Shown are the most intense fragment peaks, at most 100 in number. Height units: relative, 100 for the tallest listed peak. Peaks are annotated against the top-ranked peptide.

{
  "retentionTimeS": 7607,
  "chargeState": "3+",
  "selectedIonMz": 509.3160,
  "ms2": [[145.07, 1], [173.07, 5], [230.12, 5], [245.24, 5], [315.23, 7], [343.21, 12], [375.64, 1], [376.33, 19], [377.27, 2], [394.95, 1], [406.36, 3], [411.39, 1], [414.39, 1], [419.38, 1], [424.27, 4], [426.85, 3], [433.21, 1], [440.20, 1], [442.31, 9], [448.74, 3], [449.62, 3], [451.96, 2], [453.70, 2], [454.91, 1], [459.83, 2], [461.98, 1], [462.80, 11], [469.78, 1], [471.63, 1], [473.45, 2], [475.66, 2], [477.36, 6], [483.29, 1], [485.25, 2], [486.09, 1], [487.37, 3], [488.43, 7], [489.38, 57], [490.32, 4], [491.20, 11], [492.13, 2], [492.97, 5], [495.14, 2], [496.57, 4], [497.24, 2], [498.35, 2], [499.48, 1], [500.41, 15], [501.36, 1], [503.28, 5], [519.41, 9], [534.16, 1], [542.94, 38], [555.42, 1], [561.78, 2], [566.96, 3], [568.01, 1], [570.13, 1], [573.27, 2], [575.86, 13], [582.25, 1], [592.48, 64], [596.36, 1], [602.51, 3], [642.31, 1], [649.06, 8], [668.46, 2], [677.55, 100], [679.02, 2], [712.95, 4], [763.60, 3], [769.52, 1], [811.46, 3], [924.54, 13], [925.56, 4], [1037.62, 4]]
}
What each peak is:
376.33,y1
489.38,y2
245.24,y2++
602.51,y3
426.85,y5++
477.36,y6++
542.94,y7++
592.48,y8++
649.06,y9++
677.55,y10++
712.95,y11++
173.07,b2
230.12,b3
343.21,b4
442.31,b5
811.46,b8
406.36,b8++
924.54,b9
462.80,b9++
1037.62,b10
519.41,b10++
575.86,b11++
424.27,b5-H2O
566.96,b11-H2O++
315.23,a4
377.27,y1 iso1
490.32,y2 iso1
925.56,b9 iso1
Potential peptides: {"TAGLVMTHLILK(+229.16)": "firm, 99%"}
Modified residues: a TMT 6/10/11-plex tag on K12 | Chemical formula: C67[13C]4H125N16[15N]O17S | Precursor error: -0.2 ppm | Protein's organism: Homo sapiens | Neutral mass: 1524.926 Da | Residues whose order the peaks leave open: none

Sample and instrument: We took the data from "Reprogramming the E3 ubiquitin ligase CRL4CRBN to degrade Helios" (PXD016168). Biological source: Homo sapiens. Conditions of this sample: run type: fraction series; strain: Jurkat; material: cells; health: T-cell acute lymphoblastic leukemia cell line; time: 4 hours; tmt channels: vehicle (DMSO) x3, ALV1 1 µM, ALV2 1 µM; fraction: 15. The sample was digested using trypsin. The mass spectrometer used was Orbitrap Fusion Lumos, with CID as the fragmentation method. Fragment masses are of low resolution, good to about 0.5 m/z.